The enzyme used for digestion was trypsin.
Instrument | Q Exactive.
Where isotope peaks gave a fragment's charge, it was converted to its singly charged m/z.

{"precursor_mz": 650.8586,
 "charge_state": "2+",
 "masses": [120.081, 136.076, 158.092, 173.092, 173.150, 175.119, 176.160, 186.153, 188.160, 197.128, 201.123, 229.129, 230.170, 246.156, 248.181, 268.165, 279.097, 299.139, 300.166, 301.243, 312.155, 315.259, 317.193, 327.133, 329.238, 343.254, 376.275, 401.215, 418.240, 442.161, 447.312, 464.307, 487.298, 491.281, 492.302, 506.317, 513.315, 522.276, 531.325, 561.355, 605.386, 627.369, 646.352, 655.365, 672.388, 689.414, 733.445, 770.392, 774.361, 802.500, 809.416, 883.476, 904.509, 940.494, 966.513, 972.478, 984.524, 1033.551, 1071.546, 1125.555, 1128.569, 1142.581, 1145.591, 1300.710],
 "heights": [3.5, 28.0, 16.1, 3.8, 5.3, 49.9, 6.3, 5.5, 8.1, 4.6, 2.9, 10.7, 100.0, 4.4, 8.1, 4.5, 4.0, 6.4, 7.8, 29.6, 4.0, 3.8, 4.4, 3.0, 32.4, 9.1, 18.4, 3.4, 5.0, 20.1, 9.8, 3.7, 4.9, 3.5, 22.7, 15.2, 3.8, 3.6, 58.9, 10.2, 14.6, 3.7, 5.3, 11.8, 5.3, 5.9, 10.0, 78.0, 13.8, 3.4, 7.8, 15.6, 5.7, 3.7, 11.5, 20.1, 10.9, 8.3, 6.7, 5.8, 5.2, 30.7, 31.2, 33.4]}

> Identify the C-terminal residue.
It is arginine (R).

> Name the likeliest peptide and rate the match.
(+229.16)-VYYDLTAAR 99%

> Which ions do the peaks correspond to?
Imm-Y 136.076
y(1)-NH3 158.092
int. TA 173.092
y(1) 175.119
y(2)-NH3 229.129
tag ion 230.170
y(2) 246.156
int. YD 279.097
int. YY-CO 299.139
y(3)-NH3 300.166
a(1) 301.243
y(3) 317.193
int. YY 327.133
b(1) 329.238
y(4)-NH3 401.215
y(4) 418.240
int. YYD 442.161
a(2) 464.307
b(2) 492.302
y(5)-H2O 513.315
y(5) 531.325
a(3) 627.369
y(6) 646.352
b(3) 655.365
b(4) 770.392
y(7) 809.416
b(5) 883.476
b(6)-H2O 966.513
y(8) 972.478
b(6) 984.524
precursor 1300.710

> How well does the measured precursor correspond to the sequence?
m/z calculated: 650.8586. Resulting error: 0.0 ppm.

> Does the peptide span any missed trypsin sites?
No missed sites.